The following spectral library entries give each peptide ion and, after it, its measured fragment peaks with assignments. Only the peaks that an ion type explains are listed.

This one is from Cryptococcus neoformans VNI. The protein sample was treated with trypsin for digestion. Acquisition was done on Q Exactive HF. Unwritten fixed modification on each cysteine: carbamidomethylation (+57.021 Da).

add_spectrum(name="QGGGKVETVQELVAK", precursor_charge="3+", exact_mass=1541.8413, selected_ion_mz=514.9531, ions={72.081: (100, "immonium V"), 74.061: (11, "y1++"), 84.045: (13, "immonium E-H2O"), 84.081: (8, "immonium K-NH3"), 86.097: (35, "immonium L/I"), 101.071: (23, "a1"), 101.107: (1, "immonium K"), 102.055: (8, "immonium E"), 129.102: (18, "y1-H2O"), 130.086: (6, "y1-NH3"), 143.118: (2, "internal VA-CO"), 147.113: (16, "y1"), 158.092: (2, "a2"), 169.061: (4, "b2-NH3"), 171.112: (2, "internal VA"), 185.165: (15, "internal LV-CO"), 186.087: (2, "b2"), 186.124: (2, "internal GK"), 200.139: (6, "y2-H2O"), 201.123: (6, "y2-NH3"), 213.159: (7, "internal LV"), 215.138: (2, "internal EL-CO"), 218.150: (20, "y2"), 228.134: (4, "internal VQ"), 229.118: (1, "internal VE"), 243.134: (1, "internal EL"), 258.108: (3, "internal QE"), 317.218: (8, "y3"), 330.165: (1, "internal VET"), 335.200: (4, "y6-H2O++"), 344.204: (4, "y6++"), 370.189: (2, "b8-H2O++"), 370.684: (3, "b8-NH3++"), 385.226: (1, "y7-NH3++"), 393.738: (2, "y7++"), 410.213: (2, "b5-H2O"), 411.200: (3, "b5-NH3"), 419.724: (2, "b9-H2O++"), 430.302: (8, "y4"), 470.259: (2, "internal VQEL"), 508.950: (38, "p-H2O+++"), 510.266: (5, "b6-NH3"), 548.275: (1, "b11-H2O++"), 557.279: (1, "b11++"), 559.344: (20, "y5"), 604.817: (2, "b12-H2O++"), 639.309: (7, "b7-NH3"), 669.391: (1, "y6-H2O"), 670.377: (9, "y6-NH3"), 679.387: (2, "y13++"), 687.402: (25, "y6"), 707.896: (2, "y14++"), 708.395: (3, "y14++ iso1"), 740.357: (9, "b8-NH3"), 786.470: (3, "y7")})
Certainty: confident